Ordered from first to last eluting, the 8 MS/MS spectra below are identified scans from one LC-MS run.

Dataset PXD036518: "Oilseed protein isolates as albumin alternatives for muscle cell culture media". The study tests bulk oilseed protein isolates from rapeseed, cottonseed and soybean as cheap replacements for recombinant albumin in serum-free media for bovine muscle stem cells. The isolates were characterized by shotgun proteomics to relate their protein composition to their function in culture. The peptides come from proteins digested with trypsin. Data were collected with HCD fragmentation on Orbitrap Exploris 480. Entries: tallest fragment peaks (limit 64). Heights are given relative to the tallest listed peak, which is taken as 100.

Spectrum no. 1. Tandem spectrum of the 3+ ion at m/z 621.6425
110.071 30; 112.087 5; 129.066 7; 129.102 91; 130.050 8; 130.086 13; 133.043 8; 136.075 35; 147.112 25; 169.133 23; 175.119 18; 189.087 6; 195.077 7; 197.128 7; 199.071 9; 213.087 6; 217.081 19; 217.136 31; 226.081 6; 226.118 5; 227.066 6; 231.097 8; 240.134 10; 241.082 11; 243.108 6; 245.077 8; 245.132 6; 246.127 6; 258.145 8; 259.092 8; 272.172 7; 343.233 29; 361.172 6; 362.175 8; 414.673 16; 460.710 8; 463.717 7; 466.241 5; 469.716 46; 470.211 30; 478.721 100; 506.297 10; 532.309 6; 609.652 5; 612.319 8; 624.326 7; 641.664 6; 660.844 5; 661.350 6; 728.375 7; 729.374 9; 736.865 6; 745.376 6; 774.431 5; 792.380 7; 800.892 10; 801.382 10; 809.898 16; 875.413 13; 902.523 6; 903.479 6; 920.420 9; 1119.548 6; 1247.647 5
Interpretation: IMENQSEELEEKQKK, high, 90%
Peak identities: 129.102 = y1-H2O | 130.086 = y1-NH3 | 147.112 = y1 | 217.136 = a2 | 245.132 = b2 | 470.211 = b4-H2O | 624.326 = y10²⁺ | 736.865 = y12-NH3²⁺ | 745.376 = y12²⁺ | 800.892 = y13-H2O²⁺ | 801.382 = y13-NH3²⁺ | 809.898 = y13²⁺ | 875.413 = y14²⁺ | 902.523 = y7 | 1247.647 = y10

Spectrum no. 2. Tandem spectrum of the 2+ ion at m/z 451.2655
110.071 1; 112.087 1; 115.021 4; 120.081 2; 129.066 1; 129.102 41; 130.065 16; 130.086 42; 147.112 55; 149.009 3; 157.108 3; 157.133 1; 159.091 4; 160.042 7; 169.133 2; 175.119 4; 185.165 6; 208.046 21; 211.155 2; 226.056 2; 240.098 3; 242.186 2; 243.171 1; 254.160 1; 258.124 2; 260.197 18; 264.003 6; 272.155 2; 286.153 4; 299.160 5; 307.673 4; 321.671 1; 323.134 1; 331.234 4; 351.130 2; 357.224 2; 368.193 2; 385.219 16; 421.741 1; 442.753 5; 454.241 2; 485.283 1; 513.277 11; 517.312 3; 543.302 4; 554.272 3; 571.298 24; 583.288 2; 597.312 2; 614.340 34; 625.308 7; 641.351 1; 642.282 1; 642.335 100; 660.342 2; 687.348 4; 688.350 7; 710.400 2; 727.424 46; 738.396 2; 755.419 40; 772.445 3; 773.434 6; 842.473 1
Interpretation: RVEWALK, very high, 98%
Peak identities: 112.087 = immonium R-NH3 | 129.102 = y1-H2O | 130.086 = y1-NH3 | 147.112 = y1 | 159.091 = immonium W | 242.186 = y2-H2O | 243.171 = y2-NH3 | 258.124 = int. WA | 260.197 = y2 | 286.153 = b4²⁺ | 321.671 = b5²⁺ | 331.234 = y3 | 357.224 = a3 | 368.193 = b3-NH3 | 385.219 = b3 | 442.753 = precursor-NH3²⁺ | 517.312 = y4 | 543.302 = a4 | 554.272 = b4-NH3 | 571.298 = b4 | 614.340 = a5 | 625.308 = b5-NH3 | 642.335 = b5 | 727.424 = a6 | 738.396 = b6-NH3 | 755.419 = b6

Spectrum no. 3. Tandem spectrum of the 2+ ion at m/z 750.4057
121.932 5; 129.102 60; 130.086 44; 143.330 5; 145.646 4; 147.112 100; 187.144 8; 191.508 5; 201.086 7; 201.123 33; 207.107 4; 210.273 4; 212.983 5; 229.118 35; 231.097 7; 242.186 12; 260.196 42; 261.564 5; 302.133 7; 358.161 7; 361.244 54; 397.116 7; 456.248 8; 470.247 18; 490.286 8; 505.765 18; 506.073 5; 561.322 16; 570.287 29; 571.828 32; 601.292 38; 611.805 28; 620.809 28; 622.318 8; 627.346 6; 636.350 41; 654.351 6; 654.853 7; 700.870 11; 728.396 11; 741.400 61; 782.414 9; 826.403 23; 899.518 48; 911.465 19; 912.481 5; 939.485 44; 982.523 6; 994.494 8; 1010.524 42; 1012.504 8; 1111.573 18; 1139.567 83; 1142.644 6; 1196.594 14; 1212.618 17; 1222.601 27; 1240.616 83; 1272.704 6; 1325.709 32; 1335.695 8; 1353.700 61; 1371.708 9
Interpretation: VEESRPGAIAETLK, very high, 99%
Peak identities: 129.102 = y1-H2O | 130.086 = y1-NH3 | 147.112 = y1 | 201.086 = int. AE | 201.123 = a2 | 229.118 = b2 | 231.097 = int. ET | 242.186 = y2-H2O | 260.196 = y2 | 302.133 = int. AET | 358.161 = b3 | 361.244 = y3 | 470.247 = b9²⁺ | 490.286 = y4 | 505.765 = b10²⁺ | 561.322 = y5 | 570.287 = b11²⁺ | 571.828 = y11²⁺ | 601.292 = b5 | 611.805 = b12-H2O²⁺ | 620.809 = b12²⁺ | 627.346 = y12-H2O²⁺ | 636.350 = y12²⁺ | 700.870 = y13²⁺ | 741.400 = precursor-H2O²⁺ | 826.403 = b8 | 899.518 = y9 | 939.485 = b9 | 982.523 = a10 | 1010.524 = b10 | 1111.573 = a11 | 1139.567 = b11 | 1142.644 = y11 | 1212.618 = a12 | 1222.601 = b12-H2O | 1240.616 = b12 | 1325.709 = a13 | 1335.695 = b13-H2O | 1353.700 = b13

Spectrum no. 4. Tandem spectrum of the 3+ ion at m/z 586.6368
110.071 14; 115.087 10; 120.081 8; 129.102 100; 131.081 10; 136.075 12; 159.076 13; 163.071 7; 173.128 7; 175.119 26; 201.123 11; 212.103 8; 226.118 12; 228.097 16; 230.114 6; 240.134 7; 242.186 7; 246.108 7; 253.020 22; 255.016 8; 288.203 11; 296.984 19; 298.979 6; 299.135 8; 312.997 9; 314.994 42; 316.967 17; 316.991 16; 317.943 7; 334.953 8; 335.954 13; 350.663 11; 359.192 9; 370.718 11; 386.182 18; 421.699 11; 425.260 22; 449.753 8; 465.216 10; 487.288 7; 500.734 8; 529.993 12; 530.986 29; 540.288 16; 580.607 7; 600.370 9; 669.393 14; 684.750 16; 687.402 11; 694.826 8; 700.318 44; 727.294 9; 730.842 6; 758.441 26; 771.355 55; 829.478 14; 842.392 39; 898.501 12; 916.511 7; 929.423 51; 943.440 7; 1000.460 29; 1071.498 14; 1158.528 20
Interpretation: KLSSALSAASAAC[Carbamidomethyl]DHIR, very high, 99%
Peak identities: 110.071 = immonium H | 131.081 = int. SA-CO | 159.076 = int. SA | 173.128 = int. LS-CO | 175.119 = y1 | 201.123 = int. LS | 212.103 = int. SAA-H2O | 228.097 = int. SSA-H2O | 230.114 = int. SAA | 242.186 = b2 | 246.108 = int. SSA | 288.203 = y2 | 350.663 = y5²⁺ | 359.192 = int. LSSA | 370.718 = b8-H2O²⁺ | 386.182 = y6²⁺ | 421.699 = y7²⁺ | 425.260 = y3 | 449.753 = b10-H2O²⁺ | 465.216 = y8²⁺ | 487.288 = b5 | 500.734 = y9²⁺ | 540.288 = y4 | 600.370 = b6 | 669.393 = b7-H2O | 687.402 = b7 | 700.318 = y5 | 758.441 = b8 | 771.355 = y6 | 829.478 = b9 | 842.392 = y7 | 898.501 = b10-H2O | 916.511 = b10 | 929.423 = y8 | 1000.460 = y9 | 1071.498 = y10 | 1158.528 = y11

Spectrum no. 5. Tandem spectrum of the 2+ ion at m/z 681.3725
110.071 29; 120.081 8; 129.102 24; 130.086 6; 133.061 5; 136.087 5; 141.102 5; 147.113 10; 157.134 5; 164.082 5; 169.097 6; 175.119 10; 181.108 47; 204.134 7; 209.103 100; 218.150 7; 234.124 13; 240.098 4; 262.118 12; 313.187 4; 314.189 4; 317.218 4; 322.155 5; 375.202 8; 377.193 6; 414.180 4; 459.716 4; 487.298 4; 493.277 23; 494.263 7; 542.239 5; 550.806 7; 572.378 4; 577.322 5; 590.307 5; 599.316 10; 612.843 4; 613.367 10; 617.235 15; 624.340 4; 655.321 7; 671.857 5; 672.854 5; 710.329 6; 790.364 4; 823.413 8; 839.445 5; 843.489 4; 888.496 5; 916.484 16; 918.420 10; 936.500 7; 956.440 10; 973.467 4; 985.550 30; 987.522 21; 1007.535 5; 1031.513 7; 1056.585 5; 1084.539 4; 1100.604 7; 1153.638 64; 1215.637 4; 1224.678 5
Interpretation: HAPAPC[Carbamidomethyl]GVQILAK, very high, 99%
Peak identities: 110.071 = immonium H | 129.102 = y1-H2O | 130.086 = y1-NH3 | 141.102 = int. AP-CO | 147.113 = y1 | 169.097 = int. AP | 181.108 = a2 | 209.103 = b2 | 218.150 = y2 | 377.193 = b4 | 414.180 = int. PC[Carbamidomethyl]GV | 459.716 = b9²⁺ | 493.277 = y9²⁺ | 542.239 = int. PC[Carbamidomethyl]GVQ | 572.378 = y5 | 577.322 = y11²⁺ | 599.316 = b12-H2O²⁺ | 612.843 = y12²⁺ | 655.321 = int. PC[Carbamidomethyl]GVQI | 672.854 = precursor-NH3²⁺ | 790.364 = b8 | 888.496 = y8 | 918.420 = b9 | 985.550 = y9 | 1031.513 = b10 | 1056.585 = y10 | 1153.638 = y11 | 1215.637 = b12 | 1224.678 = y12
Looks chimeric with: NFLAGEKDNVVR, charge 2, m/z 681.36; its peaks: 175.119 = y1 | 262.118 = b2 | 375.202 = b3 | 487.298 = y4 | 916.484 = y8 | 987.522 = y9 | 1100.604 = y10

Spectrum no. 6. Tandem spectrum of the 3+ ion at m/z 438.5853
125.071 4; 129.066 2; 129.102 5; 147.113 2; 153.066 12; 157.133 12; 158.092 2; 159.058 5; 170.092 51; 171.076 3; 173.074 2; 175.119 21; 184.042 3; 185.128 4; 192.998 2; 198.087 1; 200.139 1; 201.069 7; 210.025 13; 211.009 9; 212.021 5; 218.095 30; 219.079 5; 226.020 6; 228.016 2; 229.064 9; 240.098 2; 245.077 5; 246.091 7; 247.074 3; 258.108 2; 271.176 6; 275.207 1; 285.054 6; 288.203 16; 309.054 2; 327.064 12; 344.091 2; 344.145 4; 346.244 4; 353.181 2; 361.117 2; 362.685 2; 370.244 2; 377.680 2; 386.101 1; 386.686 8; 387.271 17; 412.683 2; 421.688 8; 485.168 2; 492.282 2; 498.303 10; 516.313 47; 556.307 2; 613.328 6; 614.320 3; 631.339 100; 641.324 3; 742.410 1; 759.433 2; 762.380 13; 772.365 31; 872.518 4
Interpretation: ALEQLQDAVAKK, high, 90%
Peak identities: 129.102 = y1-H2O | 147.113 = y1 | 157.133 = a2 | 185.128 = b2 | 275.207 = y2 | 346.244 = y3 | 492.282 = y9-NH3²⁺ | 556.307 = y10-H2O²⁺ | 742.410 = y7-NH3 | 759.433 = y7 | 872.518 = y8
Looks chimeric with: NMDEVLR, charge 2, m/z 438.72; its peaks: 175.119 = y1 | 246.091 = b2 | 288.203 = y2 | 361.117 = b3 | 387.271 = y3 | 516.313 = y4 | 631.339 = y5 | 762.380 = y6

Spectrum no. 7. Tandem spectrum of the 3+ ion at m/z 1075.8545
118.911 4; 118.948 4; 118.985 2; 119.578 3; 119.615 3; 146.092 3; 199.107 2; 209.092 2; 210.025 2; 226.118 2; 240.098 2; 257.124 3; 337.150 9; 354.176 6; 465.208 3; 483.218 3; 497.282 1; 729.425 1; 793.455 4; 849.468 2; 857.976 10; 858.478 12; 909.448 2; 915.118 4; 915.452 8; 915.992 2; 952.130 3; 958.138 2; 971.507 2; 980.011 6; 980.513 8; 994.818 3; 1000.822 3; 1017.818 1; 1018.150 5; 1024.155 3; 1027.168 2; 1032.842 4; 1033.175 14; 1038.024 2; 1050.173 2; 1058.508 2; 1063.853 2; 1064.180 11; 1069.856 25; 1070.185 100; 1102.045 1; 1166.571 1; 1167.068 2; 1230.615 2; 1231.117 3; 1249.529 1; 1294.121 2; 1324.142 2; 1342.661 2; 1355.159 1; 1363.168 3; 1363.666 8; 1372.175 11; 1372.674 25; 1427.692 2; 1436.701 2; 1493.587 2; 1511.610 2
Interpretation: EPQQPGEKEEDEDEQPRPIPFPRPQPR, high, 90%
Peak identities: 199.107 = a2 | 209.092 = b2-H2O | 226.118 = int. PQ | 257.124 = int. QQ | 337.150 = b3-H2O | 354.176 = int. PQQ | 465.208 = b4-H2O | 483.218 = b4 | 497.282 = y4 | 729.425 = y12²⁺ | 793.455 = y13²⁺ | 849.468 = y14-NH3²⁺ | 857.976 = y14²⁺ | 858.478 = y14²⁺ iso1 | 980.011 = y16²⁺ | 980.513 = y16²⁺ iso1 | 1032.842 = y26³⁺ | 1033.175 = y26³⁺ iso1 | 1069.856 = precursor-H2O³⁺ | 1070.185 = precursor-NH3³⁺ | 1102.045 = y18²⁺ | 1166.571 = y19²⁺ | 1167.068 = y19²⁺ iso1 | 1230.615 = y20²⁺ | 1231.117 = y20²⁺ iso1 | 1249.529 = b11-H2O | 1363.168 = y23-H2O²⁺ | 1363.666 = y23-NH3²⁺ | 1372.175 = y23²⁺ | 1372.674 = y23²⁺ iso1 | 1427.692 = y24-NH3²⁺ | 1493.587 = b13-H2O | 1511.610 = b13

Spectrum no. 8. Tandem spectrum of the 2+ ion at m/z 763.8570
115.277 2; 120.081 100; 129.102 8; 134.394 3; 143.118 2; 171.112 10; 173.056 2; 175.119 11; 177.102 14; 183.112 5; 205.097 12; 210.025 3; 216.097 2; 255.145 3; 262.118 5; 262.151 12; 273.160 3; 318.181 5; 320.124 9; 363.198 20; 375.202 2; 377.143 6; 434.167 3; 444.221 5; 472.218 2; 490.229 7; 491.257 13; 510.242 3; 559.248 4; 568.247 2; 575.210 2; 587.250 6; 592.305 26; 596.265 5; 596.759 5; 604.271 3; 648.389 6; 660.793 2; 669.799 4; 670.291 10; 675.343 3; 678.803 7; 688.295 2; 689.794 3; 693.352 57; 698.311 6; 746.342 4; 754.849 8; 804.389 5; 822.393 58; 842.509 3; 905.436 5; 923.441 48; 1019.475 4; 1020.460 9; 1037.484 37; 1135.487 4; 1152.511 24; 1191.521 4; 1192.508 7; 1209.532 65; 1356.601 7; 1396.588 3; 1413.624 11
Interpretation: LGFGDNTETTQTSR, very high, 99%
Peak identities: 120.081 = immonium F | 143.118 = a2 | 171.112 = b2 | 173.056 = int. GD | 175.119 = y1 | 177.102 = int. GF-CO | 205.097 = int. GF | 216.097 = int. NT | 262.118 = int. GFG | 262.151 = y2 | 318.181 = b3 | 320.124 = int. FGD | 363.198 = y3 | 375.202 = b4 | 377.143 = int. GFGD | 434.167 = int. FGDN | 472.218 = b5-H2O | 490.229 = b5 | 491.257 = y4 | 510.242 = y9-H2O²⁺ | 568.247 = y10-NH3²⁺ | 587.250 = b6-NH3 | 592.305 = y5 | 596.265 = y11-H2O²⁺ | 596.759 = y11-NH3²⁺ | 604.271 = b6 | 669.799 = y12-H2O²⁺ | 670.291 = y12-NH3²⁺ | 675.343 = y6-H2O | 678.803 = y12²⁺ | 688.295 = b7-NH3 | 693.352 = y6 | 698.311 = y13-H2O²⁺ | 754.849 = precursor-H2O²⁺ | 804.389 = y7-H2O | 822.393 = y7 | 905.436 = y8-H2O | 923.441 = y8 | 1019.475 = y9-H2O | 1020.460 = y9-NH3 | 1037.484 = y9 | 1135.487 = y10-NH3 | 1152.511 = y10 | 1191.521 = y11-H2O | 1192.508 = y11-NH3 | 1209.532 = y11 | 1356.601 = y12 | 1396.588 = y13-NH3 | 1413.624 = y13